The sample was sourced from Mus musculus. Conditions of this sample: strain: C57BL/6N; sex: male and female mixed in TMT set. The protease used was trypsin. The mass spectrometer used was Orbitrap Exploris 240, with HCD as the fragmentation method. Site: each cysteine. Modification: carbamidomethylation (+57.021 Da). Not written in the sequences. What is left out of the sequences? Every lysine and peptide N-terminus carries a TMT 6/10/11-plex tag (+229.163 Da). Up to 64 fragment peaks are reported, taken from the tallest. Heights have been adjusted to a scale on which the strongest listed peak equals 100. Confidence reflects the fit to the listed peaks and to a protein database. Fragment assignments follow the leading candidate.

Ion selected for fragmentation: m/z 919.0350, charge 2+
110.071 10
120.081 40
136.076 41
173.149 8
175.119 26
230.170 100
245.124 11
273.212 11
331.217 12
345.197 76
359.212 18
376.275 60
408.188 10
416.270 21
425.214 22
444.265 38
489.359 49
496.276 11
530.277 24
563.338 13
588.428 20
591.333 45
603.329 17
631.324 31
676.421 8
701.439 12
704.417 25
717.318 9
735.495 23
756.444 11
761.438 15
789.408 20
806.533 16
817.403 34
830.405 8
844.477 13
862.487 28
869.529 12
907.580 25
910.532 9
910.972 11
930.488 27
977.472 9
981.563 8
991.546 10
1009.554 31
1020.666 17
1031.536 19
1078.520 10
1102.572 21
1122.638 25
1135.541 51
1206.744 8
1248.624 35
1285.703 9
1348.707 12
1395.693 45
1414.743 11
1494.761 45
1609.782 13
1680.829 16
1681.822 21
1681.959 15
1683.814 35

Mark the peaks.
376.275,y1
489.359,y2
588.428,y3
735.495,y4
806.533,y5
907.580,y6
1020.666,y7
1206.744,y8
359.212,b1
530.277,b3
631.324,b4
817.403,b5
930.488,b6
1031.536,b7
1102.572,b8
1348.707,b10
331.217,a1
603.329,a4
789.408,a5
120.081,imm F
230.170,cleaved tag

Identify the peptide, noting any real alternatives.
EGNTWLTAFVLK
Certainty: very high, 99%
Probable second peptide in the scan: DVFLGTFLYEYSR, charge 2, m/z 919.98; its peaks: y1 175.119, y3 425.214, b2 444.265, b3 591.333, b4 704.417, y5 717.318, b5 761.438, y6 830.405, b6 862.487, y7 977.472, b7 1009.554, y8 1078.520, b8 1122.638, y9 1135.541, y10 1248.624, b9 1285.703, y11 1395.693, b10 1414.743, y12 1494.761